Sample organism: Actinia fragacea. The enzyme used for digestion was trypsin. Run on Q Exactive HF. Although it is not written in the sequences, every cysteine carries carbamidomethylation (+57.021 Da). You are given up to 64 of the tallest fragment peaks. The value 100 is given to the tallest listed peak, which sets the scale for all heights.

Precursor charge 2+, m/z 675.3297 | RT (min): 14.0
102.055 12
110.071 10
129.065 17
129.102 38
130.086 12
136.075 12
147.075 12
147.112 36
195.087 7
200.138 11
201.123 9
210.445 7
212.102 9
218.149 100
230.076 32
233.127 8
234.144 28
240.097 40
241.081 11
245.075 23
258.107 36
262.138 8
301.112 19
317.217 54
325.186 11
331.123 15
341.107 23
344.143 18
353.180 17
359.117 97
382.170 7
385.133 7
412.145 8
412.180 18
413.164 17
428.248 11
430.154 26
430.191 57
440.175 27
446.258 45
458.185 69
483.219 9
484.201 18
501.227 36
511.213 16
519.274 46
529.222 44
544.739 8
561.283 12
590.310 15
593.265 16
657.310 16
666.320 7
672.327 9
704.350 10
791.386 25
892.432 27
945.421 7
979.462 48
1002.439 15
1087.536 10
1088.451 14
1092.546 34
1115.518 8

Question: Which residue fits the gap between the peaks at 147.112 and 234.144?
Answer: The gap is 87.032, which matches serine (S), residue mass 87.032.

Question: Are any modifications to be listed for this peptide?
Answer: No modifications to list.

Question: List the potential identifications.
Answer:
1) EQISTSNAPSTSK (99%)

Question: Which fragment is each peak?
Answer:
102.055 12 a1
110.071 10 n/a
129.065 17 n/a
129.102 38 y1-H2O
130.086 12 y1-NH3
136.075 12 n/a
147.075 12 n/a
147.112 36 y1
195.087 7 n/a
200.138 11 n/a
201.123 9 n/a
210.445 7 n/a
212.102 9 n/a
218.149 100 n/a
230.076 32 n/a
233.127 8 n/a
234.144 28 y2
240.097 40 b2-H2O
241.081 11 b2-NH3
245.075 23 n/a
258.107 36 b2
262.138 8 n/a
301.112 19 n/a
317.217 54 n/a
325.186 11 n/a
331.123 15 n/a
341.107 23 n/a
344.143 18 n/a
353.180 17 b3-H2O
359.117 97 n/a
382.170 7 n/a
385.133 7 n/a
412.145 8 n/a
412.180 18 n/a
413.164 17 n/a
428.248 11 n/a
430.154 26 n/a
430.191 57 n/a
440.175 27 n/a
446.258 45 n/a
458.185 69 n/a
483.219 9 n/a
484.201 18 n/a
501.227 36 n/a
511.213 16 n/a
519.274 46 y5
529.222 44 n/a
544.739 8 n/a
561.283 12 n/a
590.310 15 y6
593.265 16 n/a
657.310 16 n/a
666.320 7 parent-H2O^2+
672.327 9 n/a
704.350 10 y7
791.386 25 y8
892.432 27 y9
945.421 7 n/a
979.462 48 y10
1002.439 15 n/a
1087.536 10 n/a
1088.451 14 n/a
1092.546 34 y11
1115.518 8 n/a